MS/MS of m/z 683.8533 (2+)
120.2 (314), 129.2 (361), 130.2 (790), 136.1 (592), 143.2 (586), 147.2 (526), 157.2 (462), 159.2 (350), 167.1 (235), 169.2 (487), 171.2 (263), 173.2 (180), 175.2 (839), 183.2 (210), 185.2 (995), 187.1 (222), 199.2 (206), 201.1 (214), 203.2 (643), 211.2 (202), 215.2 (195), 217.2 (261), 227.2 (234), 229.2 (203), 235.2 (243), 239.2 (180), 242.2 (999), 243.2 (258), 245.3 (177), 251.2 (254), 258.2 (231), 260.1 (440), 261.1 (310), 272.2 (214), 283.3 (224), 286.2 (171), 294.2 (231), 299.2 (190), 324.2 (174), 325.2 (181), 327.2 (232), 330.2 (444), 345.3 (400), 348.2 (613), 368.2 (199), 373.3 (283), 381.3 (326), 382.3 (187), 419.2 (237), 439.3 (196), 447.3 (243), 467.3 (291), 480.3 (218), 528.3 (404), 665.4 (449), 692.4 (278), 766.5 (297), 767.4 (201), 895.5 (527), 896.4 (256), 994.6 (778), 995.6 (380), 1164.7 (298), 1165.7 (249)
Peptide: TTGIVETHFSFK - secure
Formula: C63H95N15O19
Theoretical neutral mass: 1365.6929 Da
Error: -0.6 ppm
Matched intensity: 49%
Cleavages seen: 10 of 11
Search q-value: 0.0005
Protein match: Guanine nucleotide-binding protein G(I) subunit alpha (411704, A0A7M7TFD6)
Protein positions: 182-193
Observed mass: 1365.692 Da
Peak labels: Imm-F = 120.2 | y1-H2O = 129.2 | y1-NH3 = 130.2 | y1 = 147.2 | a2 = 175.2 | b2-H2O = 185.2 | b2 = 203.2 | b3-H2O = 242.2 | b3 = 260.1 | y2 = 294.2 | a4 = 345.3 | b4 = 373.3 | y3 = 381.3 | y4 = 528.3 | y5 = 665.4 | y6 = 766.5 | y7 = 895.5 | y7 M+1 = 896.4 | y8 = 994.6 | y8 M+1 = 995.6 | y10 = 1164.7 | y10 M+1 = 1165.7

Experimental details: Taxon: Apis mellifera. Proteins were cut into peptides with trypsin. Run on Orbitrap Exploris 240, fragmented with HCD. Fragment tolerance: 0.5 m/z.